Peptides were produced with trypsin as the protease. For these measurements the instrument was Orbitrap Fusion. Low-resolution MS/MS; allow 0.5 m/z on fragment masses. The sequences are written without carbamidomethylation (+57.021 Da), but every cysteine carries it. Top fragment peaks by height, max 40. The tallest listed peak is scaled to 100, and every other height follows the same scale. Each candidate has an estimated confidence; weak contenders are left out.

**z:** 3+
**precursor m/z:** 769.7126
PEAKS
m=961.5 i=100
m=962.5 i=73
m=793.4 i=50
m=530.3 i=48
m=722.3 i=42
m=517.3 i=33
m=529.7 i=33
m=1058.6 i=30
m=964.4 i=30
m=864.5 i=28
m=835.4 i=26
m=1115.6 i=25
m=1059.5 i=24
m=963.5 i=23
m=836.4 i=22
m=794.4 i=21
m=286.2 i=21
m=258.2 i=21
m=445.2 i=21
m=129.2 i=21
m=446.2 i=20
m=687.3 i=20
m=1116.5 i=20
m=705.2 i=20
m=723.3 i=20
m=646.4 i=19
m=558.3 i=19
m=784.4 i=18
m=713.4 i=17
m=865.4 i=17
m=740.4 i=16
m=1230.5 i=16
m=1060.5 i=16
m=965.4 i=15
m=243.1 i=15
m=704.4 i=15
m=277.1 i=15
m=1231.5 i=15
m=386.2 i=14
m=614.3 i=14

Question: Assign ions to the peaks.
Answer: [(517.3, "y4"), (646.4, "y5 +E"), (793.4, "y6 +F"), (864.5, "y7 +A"), (961.5, "y8 +P"), (1058.6, "y9 +P"), (529.7, "y9²⁺"), (1115.6, "y10 +G"), (1230.5, "y11 +D"), (722.3, "b6"), (835.4, "b7 +I"), (964.4, "b8 +E"), (258.2, "y2-NH3"), (386.2, "y3-H2O"), (784.4, "y14-H2O²⁺"), (243.1, "b2-NH3"), (704.4, "b6-H2O"), (705.2, "b6-NH3"), (713.4, "b13-H2O²⁺"), (558.3, "y10²⁺ or b5-NH3"), (723.3, "b6 13C"), (794.4, "y6 13C"), (865.4, "y7 13C"), (962.5, "y8 13C"), (965.4, "b8 13C"), (1116.5, "y10 13C"), (1231.5, "y11 13C")]

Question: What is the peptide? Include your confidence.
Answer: MKADEFIELDGPPAFELEQK (confidence 0.99)

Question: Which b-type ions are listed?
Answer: b6, b7 and b8.

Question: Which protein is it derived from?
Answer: NifZ (Tery_4129, Q10X87), residues 1 to 20.